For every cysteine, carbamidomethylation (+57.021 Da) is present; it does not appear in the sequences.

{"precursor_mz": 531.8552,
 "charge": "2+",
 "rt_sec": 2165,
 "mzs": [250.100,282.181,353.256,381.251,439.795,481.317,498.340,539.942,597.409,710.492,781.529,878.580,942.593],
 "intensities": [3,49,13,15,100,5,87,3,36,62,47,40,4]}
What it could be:
#1 AIPALVPLLR | 99%
Molecular formula: C51H91N13O11 | Monoisotopic mass: 1061.6961 Da | Mass error: -0.2 ppm | Protein match: PBS lyase HEAT-like repeat protein (MXAN_1397, Q1DCG9) | Residues: 128-137 | Residues whose order the peaks leave open: A1-I2, P7-R10
Peak annotations:
| m/z | ion |
|---|---|
| 282.181 | b3 |
| 381.251 | PALV internal |
| 439.795 | y8^2+ |
| 481.317 | y4-NH3 |
| 498.340 | y4 |
| 597.409 | y5 |
| 710.492 | y6 |
| 781.529 | y7 |
| 878.580 | y8 |

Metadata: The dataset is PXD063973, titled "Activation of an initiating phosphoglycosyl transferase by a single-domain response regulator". The biological material was derived from Myxococcus xanthus DK 1622. Proteins were digested with trypsin. These are HCD spectra acquired on Orbitrap Exploris 480.